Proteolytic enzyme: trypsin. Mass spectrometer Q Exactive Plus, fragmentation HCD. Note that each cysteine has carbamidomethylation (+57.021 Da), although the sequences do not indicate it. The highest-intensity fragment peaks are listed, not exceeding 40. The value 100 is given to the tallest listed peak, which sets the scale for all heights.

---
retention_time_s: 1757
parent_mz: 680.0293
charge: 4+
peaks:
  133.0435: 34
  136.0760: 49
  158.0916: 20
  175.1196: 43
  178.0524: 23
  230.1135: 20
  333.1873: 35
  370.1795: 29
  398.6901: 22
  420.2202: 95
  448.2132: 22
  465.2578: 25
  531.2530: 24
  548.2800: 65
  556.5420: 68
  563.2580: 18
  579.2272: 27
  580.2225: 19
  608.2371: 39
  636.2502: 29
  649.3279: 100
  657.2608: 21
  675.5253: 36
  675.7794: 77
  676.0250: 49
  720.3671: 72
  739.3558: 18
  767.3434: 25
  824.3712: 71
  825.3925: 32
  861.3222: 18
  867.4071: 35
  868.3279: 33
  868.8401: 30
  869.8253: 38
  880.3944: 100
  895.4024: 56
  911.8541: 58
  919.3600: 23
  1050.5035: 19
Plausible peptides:
1. AGYRDGFGASGSCEVDAVCATQSGTR with a calcium ion in place of two protons (+37.947 Da); the site is not settled - 90%
Ion assignments:
- Imm-C(cam), 133.0435
- Imm-Y, 136.0760
- y1-NH3, 158.0916
- y1, 175.1196
- int. TQ, 230.1135
- y3, 333.1873
- y4, 420.2202
- b9(2+), 448.2132
- y5-NH3, 531.2530
- y5, 548.2800
- b5, 563.2580
- y6, 649.3279
- precursor-H2O(4+), 675.5253
- precursor-NH3(4+), 675.7794
- precursor-NH3(4+)+i, 676.0250
- y7, 720.3671
- a7, 739.3558
- b7, 767.3434
- b8, 824.3712
- b17-NH3(2+), 861.3222
- a9, 867.4071
- y16(2+), 868.3279
- b17(2+), 869.8253
- y8, 880.3944
- b9, 895.4024
- y17(2+), 911.8541
- b18(2+), 919.3600
- y10, 1050.5035